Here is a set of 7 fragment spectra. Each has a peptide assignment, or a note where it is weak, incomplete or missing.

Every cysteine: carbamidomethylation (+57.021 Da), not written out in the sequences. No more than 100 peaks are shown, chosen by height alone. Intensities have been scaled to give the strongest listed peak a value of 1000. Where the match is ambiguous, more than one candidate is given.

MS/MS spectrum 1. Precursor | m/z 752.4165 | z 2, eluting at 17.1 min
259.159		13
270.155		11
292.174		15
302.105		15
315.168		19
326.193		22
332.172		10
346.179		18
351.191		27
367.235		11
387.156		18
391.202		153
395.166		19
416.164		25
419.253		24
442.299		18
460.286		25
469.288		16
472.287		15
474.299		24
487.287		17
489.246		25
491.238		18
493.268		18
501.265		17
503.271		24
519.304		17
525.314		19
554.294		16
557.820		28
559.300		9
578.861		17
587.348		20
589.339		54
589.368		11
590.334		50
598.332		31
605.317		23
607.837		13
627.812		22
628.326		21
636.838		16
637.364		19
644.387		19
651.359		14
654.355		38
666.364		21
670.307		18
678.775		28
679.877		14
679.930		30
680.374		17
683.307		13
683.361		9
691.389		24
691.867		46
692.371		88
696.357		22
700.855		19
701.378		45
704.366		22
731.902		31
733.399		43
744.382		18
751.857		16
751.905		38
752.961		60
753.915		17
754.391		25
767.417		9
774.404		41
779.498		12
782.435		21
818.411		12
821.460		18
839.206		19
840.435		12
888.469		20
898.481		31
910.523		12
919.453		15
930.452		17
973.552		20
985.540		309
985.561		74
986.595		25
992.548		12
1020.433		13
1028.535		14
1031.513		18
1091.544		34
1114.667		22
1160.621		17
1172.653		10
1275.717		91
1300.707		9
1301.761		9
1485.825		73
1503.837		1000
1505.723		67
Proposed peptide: no confident match

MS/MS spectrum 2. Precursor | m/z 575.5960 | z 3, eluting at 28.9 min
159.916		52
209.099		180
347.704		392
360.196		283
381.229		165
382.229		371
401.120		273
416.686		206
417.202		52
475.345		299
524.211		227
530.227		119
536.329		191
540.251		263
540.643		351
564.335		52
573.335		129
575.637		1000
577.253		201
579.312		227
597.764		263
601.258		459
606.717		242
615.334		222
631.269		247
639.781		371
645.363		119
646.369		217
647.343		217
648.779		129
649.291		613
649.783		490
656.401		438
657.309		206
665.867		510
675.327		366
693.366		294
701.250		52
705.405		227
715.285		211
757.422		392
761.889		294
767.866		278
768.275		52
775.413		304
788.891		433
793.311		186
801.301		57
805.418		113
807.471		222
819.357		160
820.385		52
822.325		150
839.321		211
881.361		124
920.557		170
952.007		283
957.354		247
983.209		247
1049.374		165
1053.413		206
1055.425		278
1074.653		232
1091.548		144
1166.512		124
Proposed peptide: unidentified

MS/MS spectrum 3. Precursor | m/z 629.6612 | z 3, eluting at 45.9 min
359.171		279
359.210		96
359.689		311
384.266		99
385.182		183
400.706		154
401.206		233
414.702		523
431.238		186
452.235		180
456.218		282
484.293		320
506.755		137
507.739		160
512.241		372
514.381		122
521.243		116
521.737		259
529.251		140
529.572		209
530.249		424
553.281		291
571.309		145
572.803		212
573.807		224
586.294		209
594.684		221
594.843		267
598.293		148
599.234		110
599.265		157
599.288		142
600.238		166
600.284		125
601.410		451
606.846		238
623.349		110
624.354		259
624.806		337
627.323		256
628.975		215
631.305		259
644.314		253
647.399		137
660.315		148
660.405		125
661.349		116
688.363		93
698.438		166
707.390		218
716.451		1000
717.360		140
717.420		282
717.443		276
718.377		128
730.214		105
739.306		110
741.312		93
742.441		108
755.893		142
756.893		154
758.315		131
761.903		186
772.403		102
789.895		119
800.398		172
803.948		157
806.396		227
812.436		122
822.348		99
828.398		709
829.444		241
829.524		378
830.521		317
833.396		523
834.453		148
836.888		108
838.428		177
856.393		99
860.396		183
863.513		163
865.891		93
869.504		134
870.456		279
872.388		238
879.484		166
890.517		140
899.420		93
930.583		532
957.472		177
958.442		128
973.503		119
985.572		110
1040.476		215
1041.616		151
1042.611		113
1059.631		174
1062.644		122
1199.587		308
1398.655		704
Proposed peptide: TTRPDEQETLDSLLIR
How sure: probable, 90%
Competing matches: none close
Molecular formula: C79H135N23O30; Precursor mass error: -6.7 ppm; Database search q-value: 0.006
Peak annotations: y6 (716.451); b7 (828.398); y8 (930.583); b7 2+ (414.702); y5 (601.410); y7 (829.524); y7 iso1 (830.521); b5-H2O (553.281); b9-H2O (1040.476); b10 2+ (586.294); y9 (1059.631); b14 2+ (800.398); y6-H2O (698.438); y9-H2O (1041.616); y14-NH3 2+ (834.453); y13-H2O 2+ (755.893); y4 (514.381); b9-NH3 2+ (521.243); y9-H2O iso1 (1042.611); y3-NH3 (384.266); b3 (359.210)

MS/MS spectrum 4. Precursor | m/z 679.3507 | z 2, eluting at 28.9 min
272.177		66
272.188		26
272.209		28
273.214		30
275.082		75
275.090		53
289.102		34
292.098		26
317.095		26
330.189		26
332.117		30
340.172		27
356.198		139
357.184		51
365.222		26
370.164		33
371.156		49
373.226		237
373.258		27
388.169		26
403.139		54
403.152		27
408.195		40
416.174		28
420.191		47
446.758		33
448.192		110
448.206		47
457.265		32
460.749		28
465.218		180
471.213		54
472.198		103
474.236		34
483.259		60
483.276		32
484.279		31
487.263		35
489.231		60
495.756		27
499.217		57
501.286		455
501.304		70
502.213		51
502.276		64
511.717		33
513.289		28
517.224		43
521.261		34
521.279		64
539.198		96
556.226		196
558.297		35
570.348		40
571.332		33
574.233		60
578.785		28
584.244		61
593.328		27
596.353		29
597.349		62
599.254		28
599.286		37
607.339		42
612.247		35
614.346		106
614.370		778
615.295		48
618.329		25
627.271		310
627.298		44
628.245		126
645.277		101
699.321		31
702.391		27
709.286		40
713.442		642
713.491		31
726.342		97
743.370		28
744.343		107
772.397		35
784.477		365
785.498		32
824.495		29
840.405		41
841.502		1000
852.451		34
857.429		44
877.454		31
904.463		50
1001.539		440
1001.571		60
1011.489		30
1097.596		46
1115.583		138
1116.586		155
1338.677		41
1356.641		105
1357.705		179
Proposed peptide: unassigned

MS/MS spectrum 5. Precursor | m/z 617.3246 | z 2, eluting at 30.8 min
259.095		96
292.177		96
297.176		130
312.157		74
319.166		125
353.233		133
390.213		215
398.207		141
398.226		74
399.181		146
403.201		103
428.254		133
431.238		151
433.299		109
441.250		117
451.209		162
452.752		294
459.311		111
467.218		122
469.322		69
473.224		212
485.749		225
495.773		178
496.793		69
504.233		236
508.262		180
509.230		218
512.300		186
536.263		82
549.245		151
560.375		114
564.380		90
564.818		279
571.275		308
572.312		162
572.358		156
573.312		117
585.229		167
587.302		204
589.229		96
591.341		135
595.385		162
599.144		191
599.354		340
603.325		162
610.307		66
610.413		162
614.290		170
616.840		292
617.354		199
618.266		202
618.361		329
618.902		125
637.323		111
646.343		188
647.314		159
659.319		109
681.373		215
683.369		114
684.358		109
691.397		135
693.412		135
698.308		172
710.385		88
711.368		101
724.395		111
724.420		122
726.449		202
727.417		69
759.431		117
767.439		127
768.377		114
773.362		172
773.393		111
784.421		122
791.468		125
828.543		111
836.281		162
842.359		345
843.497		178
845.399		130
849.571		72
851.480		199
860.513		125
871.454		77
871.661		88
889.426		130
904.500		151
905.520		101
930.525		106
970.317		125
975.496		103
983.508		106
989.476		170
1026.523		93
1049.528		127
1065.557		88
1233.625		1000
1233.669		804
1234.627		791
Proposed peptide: none found

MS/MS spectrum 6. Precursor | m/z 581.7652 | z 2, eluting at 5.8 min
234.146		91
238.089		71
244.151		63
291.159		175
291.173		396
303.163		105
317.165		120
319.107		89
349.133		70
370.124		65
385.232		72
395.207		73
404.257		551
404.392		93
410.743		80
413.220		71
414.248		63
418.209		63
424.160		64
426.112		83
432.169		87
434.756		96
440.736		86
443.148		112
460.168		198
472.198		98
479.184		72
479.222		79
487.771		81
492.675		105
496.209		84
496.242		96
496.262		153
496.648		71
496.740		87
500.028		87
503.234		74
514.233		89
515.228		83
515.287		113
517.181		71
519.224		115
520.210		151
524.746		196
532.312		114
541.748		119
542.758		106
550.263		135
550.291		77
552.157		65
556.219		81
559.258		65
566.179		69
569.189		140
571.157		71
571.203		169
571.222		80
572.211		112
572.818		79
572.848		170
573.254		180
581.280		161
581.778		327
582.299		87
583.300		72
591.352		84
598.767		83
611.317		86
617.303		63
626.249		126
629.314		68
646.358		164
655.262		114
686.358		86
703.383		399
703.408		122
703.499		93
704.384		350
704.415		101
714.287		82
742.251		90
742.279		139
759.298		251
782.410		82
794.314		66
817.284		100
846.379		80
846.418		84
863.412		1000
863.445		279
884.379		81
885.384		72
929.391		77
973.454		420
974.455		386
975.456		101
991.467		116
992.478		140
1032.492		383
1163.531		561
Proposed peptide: no confident match

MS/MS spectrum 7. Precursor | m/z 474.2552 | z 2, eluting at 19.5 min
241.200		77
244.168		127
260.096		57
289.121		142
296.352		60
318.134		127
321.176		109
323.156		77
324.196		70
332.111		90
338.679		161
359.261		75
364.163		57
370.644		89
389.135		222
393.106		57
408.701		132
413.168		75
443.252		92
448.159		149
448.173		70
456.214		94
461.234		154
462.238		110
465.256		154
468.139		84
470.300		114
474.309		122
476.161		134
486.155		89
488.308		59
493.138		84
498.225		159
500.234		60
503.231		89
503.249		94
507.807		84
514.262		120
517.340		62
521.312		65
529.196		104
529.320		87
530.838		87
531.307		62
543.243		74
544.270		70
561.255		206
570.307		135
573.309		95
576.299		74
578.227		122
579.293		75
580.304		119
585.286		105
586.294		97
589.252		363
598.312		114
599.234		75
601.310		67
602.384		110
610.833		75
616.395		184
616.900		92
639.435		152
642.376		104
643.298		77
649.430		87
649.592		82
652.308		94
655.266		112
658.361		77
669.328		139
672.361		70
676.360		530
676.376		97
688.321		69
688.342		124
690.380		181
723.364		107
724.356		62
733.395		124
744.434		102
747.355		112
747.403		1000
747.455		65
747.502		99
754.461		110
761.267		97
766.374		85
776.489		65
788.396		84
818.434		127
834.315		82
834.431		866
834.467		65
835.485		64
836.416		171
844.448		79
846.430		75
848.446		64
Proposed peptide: LSGSDELVK
How sure: favoured, 70%
Competing matches: none close
Peak annotations: y7 (747.403); y8 (834.431); b6 (589.252); int. GSDE (389.135); a6 (561.255); y6 (690.380); precursor-H2O 2+ (465.256); y8-H2O 2+ (408.701); y4-H2O (470.300); int. SDE (332.111); y3 (359.261); y6-H2O (672.361); y4 (488.308)

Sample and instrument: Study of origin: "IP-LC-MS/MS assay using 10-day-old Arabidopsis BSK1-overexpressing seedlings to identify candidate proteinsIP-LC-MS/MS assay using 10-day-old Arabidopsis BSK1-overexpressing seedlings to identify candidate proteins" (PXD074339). Organism(s): Arabidopsis thaliana. Conditions of this sample: material: seedlings; time: 10 days; extract: anti-GFP immunoprecipitation. Proteins were cut into peptides with trypsin. Peptides were fragmented with CID and the spectra were recorded on timsTOF Pro.